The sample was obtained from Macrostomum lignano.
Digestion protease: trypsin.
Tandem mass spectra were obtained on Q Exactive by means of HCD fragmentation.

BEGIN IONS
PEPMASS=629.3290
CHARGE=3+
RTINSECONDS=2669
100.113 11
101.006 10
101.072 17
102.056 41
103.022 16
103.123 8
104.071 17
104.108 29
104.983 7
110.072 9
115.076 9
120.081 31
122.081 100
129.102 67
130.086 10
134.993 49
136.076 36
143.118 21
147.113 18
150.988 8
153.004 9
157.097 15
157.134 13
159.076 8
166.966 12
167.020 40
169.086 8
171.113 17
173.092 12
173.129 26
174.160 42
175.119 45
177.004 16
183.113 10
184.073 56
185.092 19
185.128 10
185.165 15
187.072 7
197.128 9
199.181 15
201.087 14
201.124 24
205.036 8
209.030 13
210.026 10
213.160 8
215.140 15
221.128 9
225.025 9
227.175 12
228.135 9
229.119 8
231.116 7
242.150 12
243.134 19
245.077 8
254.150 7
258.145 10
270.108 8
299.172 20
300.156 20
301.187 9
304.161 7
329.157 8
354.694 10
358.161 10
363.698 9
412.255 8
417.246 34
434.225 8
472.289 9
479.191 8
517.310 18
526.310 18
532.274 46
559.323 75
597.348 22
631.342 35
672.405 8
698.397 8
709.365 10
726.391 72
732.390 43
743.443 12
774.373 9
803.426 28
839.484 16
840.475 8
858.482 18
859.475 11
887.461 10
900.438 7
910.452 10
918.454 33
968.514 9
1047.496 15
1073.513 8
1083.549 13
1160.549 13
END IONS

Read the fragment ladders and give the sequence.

The precursor appears at m/z 629.3290 with charge 3+; its neutral mass is 1884.965 Da.

The y ladder begins at 19.018 (water plus a proton) and is read from the C-terminus:
y1 175.119: +156.101 = R
y2 304.161: +129.042 = E
y3 417.246: +113.085 = L/I
y4 532.274: +115.028 = D
y5 631.342: +99.068 = V
y6 732.390: +101.048 = T
y7 803.426: +71.036 = A
y8 918.454: +115.028 = D
y9 1047.496: +129.042 = E
Remainder from the last y ion to MH+: 838.48 = a gap, left open

b series, N-terminal end first, starting from the mass of a proton (1.007):
b 526.310: +525.303 = a gap, left open
b 597.348: +71.038 = A
b 726.391: +129.043 = E
b 968.514: +242.123 = tentatively E + L/I, or K + N, order unknown
b 1083.549: +115.035 = D

Given the precursor mass, the b ion at 726.391 and the y ion at 1047.496 break bonds that are 113.09 apart: L/I

That gives <525.303>AELEDATVDLER; these steps do not settle the rest. L = Leu or Ile.

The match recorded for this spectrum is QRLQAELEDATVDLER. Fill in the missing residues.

QRLQ weighs 525.302, for the gap of 525.303.
Total: 1884.954 Da calculated, 1884.965 Da from the precursor.

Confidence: 99%
Matched peaks:
101.072  a(1)
102.056  imm. E
175.119  y(1)
304.161  y(2)
354.694  b(6)-H2O(2+)
358.161  internal LED
363.698  b(6)(2+)
417.246  y(3)
526.310  b(4)
532.274  y(4)
597.348  b(5)
631.342  y(5)
698.397  a(6)
709.365  b(6)-NH3
726.391  b(6)
732.390  y(6)
803.426  y(7)
900.438  y(8)-H2O
918.454  y(8)
968.514  b(8)
1047.496  y(9)
1083.549  b(9)